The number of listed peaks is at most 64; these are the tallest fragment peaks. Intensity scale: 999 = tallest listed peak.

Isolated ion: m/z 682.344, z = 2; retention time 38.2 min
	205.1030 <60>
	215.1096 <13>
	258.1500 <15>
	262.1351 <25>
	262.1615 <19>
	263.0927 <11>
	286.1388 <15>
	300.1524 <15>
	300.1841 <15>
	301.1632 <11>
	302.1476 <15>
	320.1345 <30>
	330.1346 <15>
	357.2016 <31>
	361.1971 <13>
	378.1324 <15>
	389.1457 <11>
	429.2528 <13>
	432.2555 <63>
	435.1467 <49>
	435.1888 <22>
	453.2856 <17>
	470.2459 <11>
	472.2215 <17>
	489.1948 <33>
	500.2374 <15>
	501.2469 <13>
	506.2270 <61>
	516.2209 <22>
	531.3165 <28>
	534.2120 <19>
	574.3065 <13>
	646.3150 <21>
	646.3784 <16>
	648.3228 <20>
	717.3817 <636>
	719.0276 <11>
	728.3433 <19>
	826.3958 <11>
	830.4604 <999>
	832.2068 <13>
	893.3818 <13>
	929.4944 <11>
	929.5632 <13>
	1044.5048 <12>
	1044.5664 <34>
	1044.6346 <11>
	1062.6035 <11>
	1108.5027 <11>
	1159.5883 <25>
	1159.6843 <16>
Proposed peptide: GFDDVLADVAVDK
P(correct): 99%
Alternative assignments: nothing close
Formula: C60H94N14O22
Calculated monoisotopic mass: 1362.6667 Da
Bonds covered: 10 of 12
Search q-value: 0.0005
Protein: 6-phosphogluconate dehydrogenase, decarboxylating (COLO4_27750, A0A1R3HPG3)
Neutral mass: 1362.673 Da
Peak assignments:
	205.1030 <60> b2
	215.1096 <13> ?
	258.1500 <15> ?
	262.1351 <25> y2
	262.1615 <19> ?
	263.0927 <11> ?
	286.1388 <15> ADV internal
	300.1524 <15> LAD internal
	300.1841 <15> ?
	301.1632 <11> ?
	302.1476 <15> ?
	320.1345 <30> b3
	330.1346 <15> DDV internal
	357.2016 <31> ?
	361.1971 <13> y3
	378.1324 <15> FDD internal
	389.1457 <11> ?
	429.2528 <13> ?
	432.2555 <63> y4
	435.1467 <49> b4
	435.1888 <22> ?
	453.2856 <17> ?
	470.2459 <11> ?
	472.2215 <17> ?
	489.1948 <33> ?
	500.2374 <15> ?
	501.2469 <13> ?
	506.2270 <61> a5
	516.2209 <22> b5-H2O
	531.3165 <28> y5
	534.2120 <19> b5
	574.3065 <13> ?
	646.3150 <21> y6
	646.3784 <16> ?
	648.3228 <20> ?
	717.3817 <636> y7
	719.0276 <11> ?
	728.3433 <19> ?
	826.3958 <11> ?
	830.4604 <999> y8
	832.2068 <13> ?
	893.3818 <13> ?
	929.4944 <11> ?
	929.5632 <13> y9
	1044.5048 <12> ?
	1044.5664 <34> y10
	1044.6346 <11> ?
	1062.6035 <11> ?
	1108.5027 <11> ?
	1159.5883 <25> y11
	1159.6843 <16> ?

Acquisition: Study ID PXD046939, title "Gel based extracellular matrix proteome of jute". The sample was obtained from Corchorus olitorius. The sample: strain: O-4; material: seedling. For digestion, trypsin was used. Instrument for these spectra: TripleTOF 6600.